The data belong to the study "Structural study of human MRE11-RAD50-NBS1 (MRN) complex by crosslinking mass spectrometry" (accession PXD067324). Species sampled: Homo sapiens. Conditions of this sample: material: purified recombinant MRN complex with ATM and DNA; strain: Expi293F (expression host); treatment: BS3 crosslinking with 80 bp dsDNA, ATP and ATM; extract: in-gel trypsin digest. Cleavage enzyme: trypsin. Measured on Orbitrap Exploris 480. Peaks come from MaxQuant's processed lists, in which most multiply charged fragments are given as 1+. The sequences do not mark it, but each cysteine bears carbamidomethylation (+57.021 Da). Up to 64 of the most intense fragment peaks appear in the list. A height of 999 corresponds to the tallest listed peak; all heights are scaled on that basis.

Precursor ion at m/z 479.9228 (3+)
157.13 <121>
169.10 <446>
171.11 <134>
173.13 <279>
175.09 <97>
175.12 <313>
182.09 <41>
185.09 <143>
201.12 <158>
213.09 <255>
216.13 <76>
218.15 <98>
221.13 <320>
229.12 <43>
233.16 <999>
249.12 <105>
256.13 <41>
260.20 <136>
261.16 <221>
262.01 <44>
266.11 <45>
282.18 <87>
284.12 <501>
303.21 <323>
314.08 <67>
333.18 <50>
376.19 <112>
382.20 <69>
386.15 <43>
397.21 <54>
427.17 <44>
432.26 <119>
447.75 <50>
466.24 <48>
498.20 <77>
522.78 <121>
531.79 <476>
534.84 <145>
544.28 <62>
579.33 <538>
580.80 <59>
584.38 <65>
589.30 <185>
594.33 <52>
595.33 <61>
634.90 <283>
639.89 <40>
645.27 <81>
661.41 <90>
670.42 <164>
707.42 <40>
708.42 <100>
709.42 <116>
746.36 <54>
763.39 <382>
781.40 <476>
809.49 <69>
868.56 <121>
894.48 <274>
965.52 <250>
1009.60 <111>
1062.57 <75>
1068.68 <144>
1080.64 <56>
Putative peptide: FLDPAIW[Oxidation]FEKR
Conf.: very likely
Molecular formula: C70H100N16O17 | Calculated monoisotopic mass: 1436.7452 Da | Mass error: +0.9 ppm | Backbone bonds with an ion: 9 of 10 | Source protein: Serine-protein kinase ATM (ATM, Q13315) | Residues the ladder does not order: F1-L2
Ion assignments: PA internal at 169.10 | y1 at 175.12 | DP-CO internal at 185.09 | LD-CO internal at 201.12 | DP internal at 213.09 | LD internal at 229.12 | a2 at 233.16 | b2 at 261.16 | PAI internal at 282.18 | DPA internal at 284.12 | y2 at 303.21 | b3 at 376.19 | y5-H2O^2 at 382.20 | LDPA internal at 397.21 | y3 at 432.26 | y6^2 at 447.75 | y8-H2O^2 at 522.78 | y8^2 at 531.79 | b5 at 544.28 | y4 at 579.33 | y9^2 at 589.30 | y5-H2O at 763.39 | y5 at 781.40 | y6 at 894.48 | y7 at 965.52 | y8 at 1062.57